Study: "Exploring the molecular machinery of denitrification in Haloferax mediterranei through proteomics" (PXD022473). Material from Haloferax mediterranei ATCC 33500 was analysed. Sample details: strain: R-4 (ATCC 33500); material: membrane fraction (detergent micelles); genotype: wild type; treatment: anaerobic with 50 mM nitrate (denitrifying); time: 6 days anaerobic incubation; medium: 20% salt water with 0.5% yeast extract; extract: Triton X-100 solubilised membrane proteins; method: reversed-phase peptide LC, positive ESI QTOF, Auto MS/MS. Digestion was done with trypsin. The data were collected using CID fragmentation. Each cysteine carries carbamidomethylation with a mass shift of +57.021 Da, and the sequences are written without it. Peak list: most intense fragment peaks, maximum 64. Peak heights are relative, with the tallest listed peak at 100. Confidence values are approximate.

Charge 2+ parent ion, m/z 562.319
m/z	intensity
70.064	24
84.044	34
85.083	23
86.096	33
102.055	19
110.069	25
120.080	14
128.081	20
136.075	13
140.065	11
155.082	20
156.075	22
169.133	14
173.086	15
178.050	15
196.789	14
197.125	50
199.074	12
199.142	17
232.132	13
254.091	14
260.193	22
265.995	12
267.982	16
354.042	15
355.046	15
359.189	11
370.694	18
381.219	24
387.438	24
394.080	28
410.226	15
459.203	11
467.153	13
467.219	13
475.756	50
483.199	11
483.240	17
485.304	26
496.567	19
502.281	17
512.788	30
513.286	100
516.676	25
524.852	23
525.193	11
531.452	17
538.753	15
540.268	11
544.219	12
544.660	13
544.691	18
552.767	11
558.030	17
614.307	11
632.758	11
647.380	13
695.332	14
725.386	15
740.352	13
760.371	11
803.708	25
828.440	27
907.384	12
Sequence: VPVDEVPGAIK [very high]
Modifications: none
Formula: C51H86N12O16
Monoisotopic mass: 1122.6285 Da
Share of listed intensity explained: 23%
Backbone bonds with an ion: 6 of 10
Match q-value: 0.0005
Protein: Ferredoxin--nitrite reductase (nirA2, I3R5V5)
Residues: 504-514
Order not shown by the fragments: D4-E5, P7-A9, I10-K11
Peaks accounted for: 70.064 (imm. P), 84.044 (imm. E-H2O), 86.096 (imm. L/I), 102.055 (imm. E), 169.133 (a2), 197.125 (b2), 260.193 (y2), 485.304 (y5), 512.788 (y10²⁺), 540.268 (b5), 828.440 (y8)